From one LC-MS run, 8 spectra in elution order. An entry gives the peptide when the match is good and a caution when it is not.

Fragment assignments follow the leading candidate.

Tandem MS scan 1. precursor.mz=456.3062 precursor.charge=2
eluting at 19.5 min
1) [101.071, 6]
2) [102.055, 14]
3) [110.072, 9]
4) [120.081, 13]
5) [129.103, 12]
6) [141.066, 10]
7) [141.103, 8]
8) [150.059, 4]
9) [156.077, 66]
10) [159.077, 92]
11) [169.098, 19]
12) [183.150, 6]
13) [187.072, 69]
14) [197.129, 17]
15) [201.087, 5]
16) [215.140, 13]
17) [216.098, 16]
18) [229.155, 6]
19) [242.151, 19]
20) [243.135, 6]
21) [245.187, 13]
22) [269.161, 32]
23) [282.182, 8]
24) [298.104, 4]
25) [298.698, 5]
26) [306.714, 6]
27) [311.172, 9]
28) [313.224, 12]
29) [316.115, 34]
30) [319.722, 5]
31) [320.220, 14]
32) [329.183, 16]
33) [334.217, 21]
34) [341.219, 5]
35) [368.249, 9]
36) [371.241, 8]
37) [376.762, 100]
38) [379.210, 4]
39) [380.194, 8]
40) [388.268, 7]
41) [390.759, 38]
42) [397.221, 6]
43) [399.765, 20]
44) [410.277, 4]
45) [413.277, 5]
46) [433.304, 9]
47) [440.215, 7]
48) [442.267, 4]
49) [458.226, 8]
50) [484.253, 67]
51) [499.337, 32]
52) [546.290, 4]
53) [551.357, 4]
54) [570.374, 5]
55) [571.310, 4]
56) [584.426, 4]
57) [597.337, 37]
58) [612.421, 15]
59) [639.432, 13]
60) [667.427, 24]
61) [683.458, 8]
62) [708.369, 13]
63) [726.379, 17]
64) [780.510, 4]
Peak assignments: 245.187 (y2); 413.277 (y4); 371.241 (b3); 499.337 (b4); 298.698 (b5++); 667.427 (b6); 334.217 (b6++); 780.510 (b7); 390.759 (b7++); 639.432 (a6)
Putative IDs:
- RITKPALL: likely, 70%
Measured neutral mass: 910.598 Da

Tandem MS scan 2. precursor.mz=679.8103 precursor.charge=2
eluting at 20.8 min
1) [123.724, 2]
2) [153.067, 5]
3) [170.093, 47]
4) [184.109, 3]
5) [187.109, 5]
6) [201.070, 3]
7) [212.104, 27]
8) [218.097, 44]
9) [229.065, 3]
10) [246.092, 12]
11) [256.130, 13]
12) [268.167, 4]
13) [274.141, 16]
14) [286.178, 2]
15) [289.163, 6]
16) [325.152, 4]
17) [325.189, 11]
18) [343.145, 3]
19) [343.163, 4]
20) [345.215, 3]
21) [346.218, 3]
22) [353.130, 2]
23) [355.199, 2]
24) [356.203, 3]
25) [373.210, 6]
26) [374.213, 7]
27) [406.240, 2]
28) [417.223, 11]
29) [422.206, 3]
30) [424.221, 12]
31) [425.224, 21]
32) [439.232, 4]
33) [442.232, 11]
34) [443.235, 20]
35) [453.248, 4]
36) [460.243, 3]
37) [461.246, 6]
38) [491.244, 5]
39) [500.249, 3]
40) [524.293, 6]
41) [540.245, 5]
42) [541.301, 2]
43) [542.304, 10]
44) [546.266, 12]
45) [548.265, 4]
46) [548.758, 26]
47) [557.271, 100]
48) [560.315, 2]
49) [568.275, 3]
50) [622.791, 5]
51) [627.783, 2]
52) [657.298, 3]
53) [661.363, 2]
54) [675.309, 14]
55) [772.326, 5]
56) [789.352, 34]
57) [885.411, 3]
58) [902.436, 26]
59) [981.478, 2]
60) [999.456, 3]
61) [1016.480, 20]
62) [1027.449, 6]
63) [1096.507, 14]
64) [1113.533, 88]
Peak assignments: 289.163 (y2); 417.223 (y3); 546.266 (y4); 675.309 (y5); 789.352 (y6); 902.436 (y7); 1016.480 (y8); 1113.533 (y9); 557.271 (y9++); 622.791 (y10++); 246.092 (b2); 343.145 (b3); 657.298 (y5-H2O); 772.326 (y6-NH3); 885.411 (y7-NH3); 999.456 (y8-NH3); 1096.507 (y9-NH3); 548.265 (y9-H2O++); 548.758 (y9-NH3++); 229.065 (b2-NH3); 218.097 (a2); 184.109 (internal-PN-CO); 212.104 (internal-PN); 325.189 (internal-PNL); 439.232 (internal-PNLN); 568.275 (internal-PNLNE)
Putative IDs:
- NMPNLNEEQRN: near certain, 99%
Chemical formula: C53H87N19O21S | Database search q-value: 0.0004 | Measured neutral mass: 1357.606 Da | Specificity: one end was not made by the enzyme

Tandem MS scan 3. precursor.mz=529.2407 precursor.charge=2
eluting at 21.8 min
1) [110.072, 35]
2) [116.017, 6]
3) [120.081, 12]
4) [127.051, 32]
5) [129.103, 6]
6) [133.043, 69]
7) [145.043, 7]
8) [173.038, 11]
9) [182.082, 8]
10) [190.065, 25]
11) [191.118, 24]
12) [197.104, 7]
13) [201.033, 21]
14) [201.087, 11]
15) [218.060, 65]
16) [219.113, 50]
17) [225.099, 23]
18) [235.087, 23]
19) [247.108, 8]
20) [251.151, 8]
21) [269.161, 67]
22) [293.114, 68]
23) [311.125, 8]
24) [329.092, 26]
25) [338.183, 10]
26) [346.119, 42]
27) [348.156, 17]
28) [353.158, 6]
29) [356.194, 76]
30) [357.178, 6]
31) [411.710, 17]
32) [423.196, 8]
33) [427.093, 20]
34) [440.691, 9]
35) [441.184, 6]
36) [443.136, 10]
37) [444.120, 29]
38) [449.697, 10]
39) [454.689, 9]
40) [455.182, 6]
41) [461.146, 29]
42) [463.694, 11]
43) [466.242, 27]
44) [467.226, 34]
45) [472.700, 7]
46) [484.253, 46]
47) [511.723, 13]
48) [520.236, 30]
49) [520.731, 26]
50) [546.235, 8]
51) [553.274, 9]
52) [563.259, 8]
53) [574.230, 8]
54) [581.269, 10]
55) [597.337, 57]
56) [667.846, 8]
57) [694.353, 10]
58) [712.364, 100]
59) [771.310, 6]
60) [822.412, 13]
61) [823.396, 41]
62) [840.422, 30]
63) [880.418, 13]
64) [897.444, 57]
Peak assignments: 269.161 (y2); 356.194 (y3); 484.253 (y4); 597.337 (y5); 712.364 (y6); 840.422 (y7); 897.444 (y8); 218.060 (b2); 346.119 (b3); 461.146 (b4); 574.230 (b5); 463.694 (b8++); 251.151 (y2-H2O); 338.183 (y3-H2O); 466.242 (y4-H2O); 467.226 (y4-NH3); 694.353 (y6-H2O); 822.412 (y7-H2O); 823.396 (y7-NH3); 411.710 (y7-H2O++); 880.418 (y8-NH3); 329.092 (b3-NH3); 443.136 (b4-H2O); 444.120 (b4-NH3); 771.310 (b7-H2O); 454.689 (b8-H2O++); 455.182 (b8-NH3++); 133.043 (a1); 190.065 (a2); 546.235 (a5); 520.236 (precursor-H2O++); 520.731 (precursor-NH3++); 197.104 (internal-SH-CO); 225.099 (internal-SH); 353.158 (internal-QSH); 357.178 (internal-QDL); 110.072 (imm. H)
Putative IDs:
- C[Carbamidomethyl]GQDLQSHL: near certain, 99%
Chemical formula: C42H68N14O16S | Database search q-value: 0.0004 | Measured neutral mass: 1056.467 Da | Specificity: one end was not made by the enzyme

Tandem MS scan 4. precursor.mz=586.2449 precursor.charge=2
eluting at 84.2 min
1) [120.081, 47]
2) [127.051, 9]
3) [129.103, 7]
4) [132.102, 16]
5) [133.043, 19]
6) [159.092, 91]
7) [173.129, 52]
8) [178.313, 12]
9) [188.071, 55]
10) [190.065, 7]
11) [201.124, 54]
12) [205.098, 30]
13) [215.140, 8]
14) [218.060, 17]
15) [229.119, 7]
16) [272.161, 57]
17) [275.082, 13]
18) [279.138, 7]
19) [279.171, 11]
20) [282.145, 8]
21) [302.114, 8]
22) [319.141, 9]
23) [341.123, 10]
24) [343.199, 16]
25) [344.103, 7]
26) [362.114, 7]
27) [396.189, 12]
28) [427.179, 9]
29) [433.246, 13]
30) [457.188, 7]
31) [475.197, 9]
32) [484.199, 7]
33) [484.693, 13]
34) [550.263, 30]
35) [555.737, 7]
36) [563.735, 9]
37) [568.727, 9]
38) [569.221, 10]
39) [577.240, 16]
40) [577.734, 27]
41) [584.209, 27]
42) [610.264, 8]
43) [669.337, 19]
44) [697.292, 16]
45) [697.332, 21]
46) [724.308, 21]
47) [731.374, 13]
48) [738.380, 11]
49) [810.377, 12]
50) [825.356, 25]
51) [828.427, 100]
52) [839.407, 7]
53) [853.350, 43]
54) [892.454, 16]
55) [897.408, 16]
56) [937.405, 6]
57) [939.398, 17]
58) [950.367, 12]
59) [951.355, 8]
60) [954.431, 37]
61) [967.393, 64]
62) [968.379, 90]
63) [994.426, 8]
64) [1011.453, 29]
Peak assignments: 205.098 (y1); 319.141 (y2); 584.209 (y4); 697.292 (y5); 810.377 (y6); 897.408 (y7); 954.431 (y8); 1011.453 (y9); 218.060 (b2); 275.082 (b3); 362.114 (b4); 475.197 (b5); 853.350 (b8); 967.393 (b9); 302.114 (y2-NH3); 937.405 (y8-NH3); 994.426 (y9-NH3); 344.103 (b4-H2O); 457.188 (b5-H2O); 950.367 (b9-NH3); 133.043 (a1); 190.065 (a2); 825.356 (a8); 939.398 (a9); 577.240 (precursor-H2O++); 577.734 (precursor-NH3++); 159.092 (imm. W)
Putative IDs:
- C[Carbamidomethyl]GGSLINENW, carrying a sodium ion in place of a proton (+21.982 Da) at an undetermined site: very likely, 90%
Measured neutral mass: 1170.475 Da

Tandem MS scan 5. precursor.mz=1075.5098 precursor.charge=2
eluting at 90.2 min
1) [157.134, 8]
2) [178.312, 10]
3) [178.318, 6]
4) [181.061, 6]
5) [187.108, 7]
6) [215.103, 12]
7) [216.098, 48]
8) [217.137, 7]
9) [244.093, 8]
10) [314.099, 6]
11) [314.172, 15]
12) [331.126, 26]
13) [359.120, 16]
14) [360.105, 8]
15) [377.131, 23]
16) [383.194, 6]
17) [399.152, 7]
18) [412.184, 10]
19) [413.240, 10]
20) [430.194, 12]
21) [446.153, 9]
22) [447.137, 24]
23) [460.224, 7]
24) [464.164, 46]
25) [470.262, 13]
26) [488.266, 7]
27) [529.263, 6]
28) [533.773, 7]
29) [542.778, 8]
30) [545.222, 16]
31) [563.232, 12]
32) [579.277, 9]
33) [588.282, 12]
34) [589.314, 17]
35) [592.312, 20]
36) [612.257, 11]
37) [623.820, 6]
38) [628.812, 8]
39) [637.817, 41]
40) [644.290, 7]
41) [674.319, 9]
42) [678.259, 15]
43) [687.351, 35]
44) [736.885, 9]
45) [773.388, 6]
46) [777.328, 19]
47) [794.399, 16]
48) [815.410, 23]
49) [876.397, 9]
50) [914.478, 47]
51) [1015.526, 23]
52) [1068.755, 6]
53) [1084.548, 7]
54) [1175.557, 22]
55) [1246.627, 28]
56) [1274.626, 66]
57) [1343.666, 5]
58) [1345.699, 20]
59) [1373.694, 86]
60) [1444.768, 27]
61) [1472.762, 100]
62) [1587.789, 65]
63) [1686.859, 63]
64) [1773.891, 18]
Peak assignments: 377.131 (y3); 464.164 (y4); 563.232 (y5); 678.259 (y6); 777.328 (y7); 876.397 (y8); 488.266 (b4); 589.314 (b5); 815.410 (b7); 914.478 (b8); 1015.526 (b9); 1175.557 (b10); 588.282 (b10++); 1274.626 (b11); 637.817 (b11++); 1373.694 (b12); 687.351 (b12++); 1472.762 (b13); 736.885 (b13++); 1587.789 (b14); 794.399 (b14++); 1686.859 (b15); 1773.891 (b16); 359.120 (y3-H2O); 360.105 (y3-NH3); 446.153 (y4-H2O); 447.137 (y4-NH3); 545.222 (y5-H2O); 579.277 (b10-H2O++); 628.812 (b11-H2O++); 217.137 (a2); 1246.627 (a11); 1345.699 (a12); 1444.768 (a13); 187.108 (internal-VS); 215.103 (internal-VD); 216.098 (internal-SQ); 244.093 (internal-QD); 314.172 (internal-VVD); 331.126 (internal-SQD); 413.240 (internal-VVVD); 430.194 (internal-DVSQ); 460.224 (internal-VTC[Carbamidomethyl]V)
Putative IDs:
- MISRTPEVTC[Carbamidomethyl]VVVDVSQDD: near certain, 99%
Chemical formula: C88H148N24O34S2 | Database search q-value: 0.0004 | Measured neutral mass: 2149.005 Da | Specificity: one end was not made by the enzyme

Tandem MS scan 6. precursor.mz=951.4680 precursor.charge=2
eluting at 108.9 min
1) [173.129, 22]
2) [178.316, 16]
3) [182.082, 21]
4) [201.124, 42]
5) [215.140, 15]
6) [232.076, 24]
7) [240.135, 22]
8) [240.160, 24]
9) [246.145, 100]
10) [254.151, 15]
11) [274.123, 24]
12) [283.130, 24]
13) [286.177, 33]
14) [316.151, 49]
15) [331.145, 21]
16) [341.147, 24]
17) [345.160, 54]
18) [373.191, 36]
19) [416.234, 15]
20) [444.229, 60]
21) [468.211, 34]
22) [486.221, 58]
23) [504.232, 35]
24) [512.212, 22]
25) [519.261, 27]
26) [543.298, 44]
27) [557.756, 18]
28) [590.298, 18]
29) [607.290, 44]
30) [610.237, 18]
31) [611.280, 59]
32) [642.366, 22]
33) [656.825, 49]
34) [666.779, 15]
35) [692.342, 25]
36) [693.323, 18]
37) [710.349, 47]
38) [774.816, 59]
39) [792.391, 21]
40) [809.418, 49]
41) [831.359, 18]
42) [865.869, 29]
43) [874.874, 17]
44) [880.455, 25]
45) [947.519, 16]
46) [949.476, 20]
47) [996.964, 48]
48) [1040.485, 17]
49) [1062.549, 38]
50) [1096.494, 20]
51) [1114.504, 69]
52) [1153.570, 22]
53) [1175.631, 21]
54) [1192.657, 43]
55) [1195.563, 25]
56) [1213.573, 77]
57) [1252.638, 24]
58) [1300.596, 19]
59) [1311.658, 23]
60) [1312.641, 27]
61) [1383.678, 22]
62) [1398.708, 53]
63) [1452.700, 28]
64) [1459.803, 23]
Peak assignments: 246.145 (y2); 519.261 (y4); 590.298 (y5); 1398.708 (y13); 201.124 (b2); 316.151 (b3); 504.232 (b5); 1114.504 (b11); 1213.573 (b12); 1312.641 (b13); 1383.678 (b14); 486.221 (b5-H2O); 1096.494 (b11-H2O); 1195.563 (b12-H2O); 173.129 (a2); 331.145 (internal-VAC[Carbamidomethyl]); 341.147 (internal-PQD); 345.160 (internal-AC[Carbamidomethyl]L); 373.191 (internal-C[Carbamidomethyl]LV); 444.229 (internal-VAC[Carbamidomethyl]L); 512.212 (internal-PQDGN); 611.280 (internal-PQDGNV)
Putative IDs:
- SLDSTPQDGNVVVAC[Carbamidomethyl]LVQ: very likely, 90%
Chemical formula: C79H132N22O30S | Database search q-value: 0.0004 | Measured neutral mass: 1900.921 Da | Specificity: one end was not made by the enzyme

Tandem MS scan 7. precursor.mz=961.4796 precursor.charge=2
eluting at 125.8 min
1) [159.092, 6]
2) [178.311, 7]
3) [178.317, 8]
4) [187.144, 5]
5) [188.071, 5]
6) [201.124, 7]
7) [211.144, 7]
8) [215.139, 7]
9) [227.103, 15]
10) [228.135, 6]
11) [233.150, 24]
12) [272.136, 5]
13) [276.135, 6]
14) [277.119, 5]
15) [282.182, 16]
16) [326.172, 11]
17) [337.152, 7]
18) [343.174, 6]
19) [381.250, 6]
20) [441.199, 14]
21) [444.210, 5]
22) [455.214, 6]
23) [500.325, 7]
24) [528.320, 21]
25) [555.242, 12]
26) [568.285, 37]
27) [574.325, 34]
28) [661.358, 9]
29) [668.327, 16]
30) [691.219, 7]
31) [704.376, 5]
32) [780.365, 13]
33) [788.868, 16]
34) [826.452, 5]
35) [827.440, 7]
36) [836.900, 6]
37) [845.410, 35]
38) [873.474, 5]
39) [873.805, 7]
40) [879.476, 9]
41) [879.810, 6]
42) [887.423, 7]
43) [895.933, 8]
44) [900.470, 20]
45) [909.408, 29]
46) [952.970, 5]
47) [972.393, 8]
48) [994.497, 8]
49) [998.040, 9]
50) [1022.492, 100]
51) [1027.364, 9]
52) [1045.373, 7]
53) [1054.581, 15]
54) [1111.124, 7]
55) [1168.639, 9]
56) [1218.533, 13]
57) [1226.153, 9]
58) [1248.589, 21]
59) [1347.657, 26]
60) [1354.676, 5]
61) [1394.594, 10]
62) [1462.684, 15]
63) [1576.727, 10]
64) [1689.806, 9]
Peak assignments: 233.150 (y2); 900.470 (y8); 1354.676 (y12); 272.136 (b2); 343.174 (b3); 568.285 (b5); 780.365 (b7); 909.408 (b8); 1022.492 (b9); 1248.589 (b11); 1347.657 (b12); 1462.684 (b13); 1576.727 (b14); 788.868 (b14++); 1689.806 (b15); 845.410 (b15++); 895.933 (b16++); 215.139 (y2-H2O); 836.900 (b15-NH3++); 887.423 (b16-NH3++); 994.497 (a9); 952.970 (precursor-NH3++); 211.144 (internal-LP); 227.103 (internal-PE); 228.135 (internal-NL); 326.172 (internal-PEV); 441.199 (internal-PEVD); 444.210 (internal-DNLT); 455.214 (internal-PDEL); 555.242 (internal-PEVDN); 668.327 (internal-PEVDNL)
Putative IDs:
- N[Deamidated]RAPQPDELPEVDNLTL: near certain, 99%
Chemical formula: C82H132N22O31 | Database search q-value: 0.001 | Measured neutral mass: 1920.945 Da

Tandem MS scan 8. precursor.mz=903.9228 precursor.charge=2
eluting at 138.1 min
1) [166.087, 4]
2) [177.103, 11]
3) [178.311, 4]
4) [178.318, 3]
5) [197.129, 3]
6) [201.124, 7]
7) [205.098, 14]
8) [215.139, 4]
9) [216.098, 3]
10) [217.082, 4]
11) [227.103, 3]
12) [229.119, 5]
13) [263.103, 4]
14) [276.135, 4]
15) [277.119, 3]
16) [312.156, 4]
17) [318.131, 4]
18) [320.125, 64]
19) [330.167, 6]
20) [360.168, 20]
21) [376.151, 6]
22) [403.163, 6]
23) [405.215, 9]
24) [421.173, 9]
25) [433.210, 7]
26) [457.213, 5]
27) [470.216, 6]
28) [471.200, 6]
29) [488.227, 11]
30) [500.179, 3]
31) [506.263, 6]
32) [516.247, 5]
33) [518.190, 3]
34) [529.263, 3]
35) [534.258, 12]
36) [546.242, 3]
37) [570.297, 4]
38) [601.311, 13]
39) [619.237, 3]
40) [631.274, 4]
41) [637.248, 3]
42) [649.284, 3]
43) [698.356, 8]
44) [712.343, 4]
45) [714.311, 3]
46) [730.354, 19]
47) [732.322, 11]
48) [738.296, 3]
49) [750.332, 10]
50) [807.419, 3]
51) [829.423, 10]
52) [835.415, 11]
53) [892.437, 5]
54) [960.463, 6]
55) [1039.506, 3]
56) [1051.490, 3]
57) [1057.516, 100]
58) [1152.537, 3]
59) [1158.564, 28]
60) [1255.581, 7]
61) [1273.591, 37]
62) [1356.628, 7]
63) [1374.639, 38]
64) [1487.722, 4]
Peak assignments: 166.087 (y1); 360.168 (y3); 488.227 (y4); 601.311 (y5); 730.354 (y6); 829.423 (y7); 960.463 (y8); 1057.516 (y9); 529.263 (y9++); 1158.564 (y10); 1273.591 (y11); 1374.639 (y12); 1487.722 (y13); 205.098 (b2); 320.125 (b3); 433.210 (b4); 534.258 (b5); 649.284 (b6); 750.332 (b7); 470.216 (y4-H2O); 471.200 (y4-NH3); 712.343 (y6-H2O); 1039.506 (y9-H2O); 1255.581 (y11-H2O); 1356.628 (y12-H2O); 516.247 (b5-H2O); 631.274 (b6-H2O); 732.322 (b7-H2O); 177.103 (a2); 405.215 (a4); 506.263 (a5); 197.129 (internal-LT-H2O); 201.124 (internal-N[Deamidated]L-CO); 215.139 (internal-LT); 217.082 (internal-TD); 229.119 (internal-N[Deamidated]L); 263.103 (internal-FN[Deamidated]); 312.156 (internal-N[Deamidated]LT-H2O); 318.131 (internal-TDT); 330.167 (internal-N[Deamidated]LT); 457.213 (internal-PMVE); 570.297 (internal-PMVEI); 698.356 (internal-PMVEIQ)
Putative IDs:
- GFN[Deamidated]LTDTPMVEIQHGF: near certain, 99%
Chemical formula: C81H119N19O26S | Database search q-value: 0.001 | Measured neutral mass: 1805.831 Da

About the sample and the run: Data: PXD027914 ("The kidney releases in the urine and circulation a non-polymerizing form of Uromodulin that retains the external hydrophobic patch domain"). The sample analysed here came from Homo sapiens. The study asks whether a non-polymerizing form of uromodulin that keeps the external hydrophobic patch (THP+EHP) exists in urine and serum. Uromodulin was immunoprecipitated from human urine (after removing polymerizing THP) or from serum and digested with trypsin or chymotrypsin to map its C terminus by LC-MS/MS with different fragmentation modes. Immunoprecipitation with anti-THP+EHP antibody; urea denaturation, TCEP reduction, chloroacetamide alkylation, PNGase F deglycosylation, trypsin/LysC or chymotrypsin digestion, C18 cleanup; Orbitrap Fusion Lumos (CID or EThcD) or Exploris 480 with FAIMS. Experimental condition: method: Orbitrap Fusion Lumos, chymotrypsin digest, EThcD. Proteolysis was carried out with chymotrypsin. Peptides were fragmented with HCD.